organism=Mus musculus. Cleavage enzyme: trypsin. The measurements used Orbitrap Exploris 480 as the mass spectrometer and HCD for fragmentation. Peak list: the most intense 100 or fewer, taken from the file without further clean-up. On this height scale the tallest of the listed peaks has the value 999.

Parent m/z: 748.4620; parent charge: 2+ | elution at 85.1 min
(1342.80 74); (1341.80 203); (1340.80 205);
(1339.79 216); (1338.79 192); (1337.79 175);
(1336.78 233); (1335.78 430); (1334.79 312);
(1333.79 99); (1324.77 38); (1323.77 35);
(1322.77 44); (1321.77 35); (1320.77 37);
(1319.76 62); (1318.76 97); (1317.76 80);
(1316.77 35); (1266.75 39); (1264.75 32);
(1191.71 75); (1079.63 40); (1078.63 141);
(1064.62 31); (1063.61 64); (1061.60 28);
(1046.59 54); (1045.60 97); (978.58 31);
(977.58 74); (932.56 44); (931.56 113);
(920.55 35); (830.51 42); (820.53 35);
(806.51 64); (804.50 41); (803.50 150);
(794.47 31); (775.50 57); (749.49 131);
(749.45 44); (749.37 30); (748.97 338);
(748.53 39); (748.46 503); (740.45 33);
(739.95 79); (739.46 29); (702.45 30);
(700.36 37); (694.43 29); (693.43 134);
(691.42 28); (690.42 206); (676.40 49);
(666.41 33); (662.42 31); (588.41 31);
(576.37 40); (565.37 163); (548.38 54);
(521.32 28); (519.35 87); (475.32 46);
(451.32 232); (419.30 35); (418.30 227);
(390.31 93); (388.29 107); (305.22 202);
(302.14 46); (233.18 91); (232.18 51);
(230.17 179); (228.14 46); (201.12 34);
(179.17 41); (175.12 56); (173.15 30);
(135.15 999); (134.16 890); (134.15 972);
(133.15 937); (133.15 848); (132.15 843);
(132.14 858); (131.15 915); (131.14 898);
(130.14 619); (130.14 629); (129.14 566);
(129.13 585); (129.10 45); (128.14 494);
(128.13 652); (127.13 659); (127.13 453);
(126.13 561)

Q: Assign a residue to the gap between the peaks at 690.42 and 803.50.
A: The observed gap, 113.08, agrees with the residue mass of leucine or isoleucine (L/I), 113.08.

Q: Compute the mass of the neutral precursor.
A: 1494.909 Da [(m/z − 1.00728) × 2].

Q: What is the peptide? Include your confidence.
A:
- [+304.2071]-LTGNLQNK[+304.2071] - 99%

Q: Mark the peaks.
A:
mz,ion
126.13,reporter
127.13,reporter
127.13,reporter
128.13,reporter
128.14,reporter
129.13,reporter
129.14,reporter
130.14,reporter
130.14,reporter
131.14,reporter
131.15,reporter
132.14,reporter
132.15,reporter
133.15,reporter
133.15,reporter
134.15,reporter
134.16,reporter
135.15,reporter
305.22,tag ion
390.31,a1
418.30,b1
419.30,b1+i
451.32,y1
519.35,b2
548.38,a3
565.37,y2
576.37,b3
662.42,a4
676.40,y3-NH3
690.42,b4
691.42,b4+i
693.43,y3
694.43,y3+i
739.46,p-H2O²⁺
739.95,p-NH3²⁺
740.45,p-NH3²⁺+i
748.46,p²⁺
748.97,p²⁺+i
775.50,a5
803.50,b5
804.50,b5+i
806.51,y4
920.55,y5
931.56,b6
932.56,b6+i
977.58,y6
978.58,y6+i
1045.60,b7
1061.60,y7-NH3
1078.63,y7
1079.63,y7+i
Further peaks fit a co-eluting peptide: [+304.2071]-GLLNGASQK[+304.2071], charge 2, m/z 748.46; its peaks: b2 475.32, b3 588.41, y3 666.41, b4 702.45, y5 794.47, b6 830.51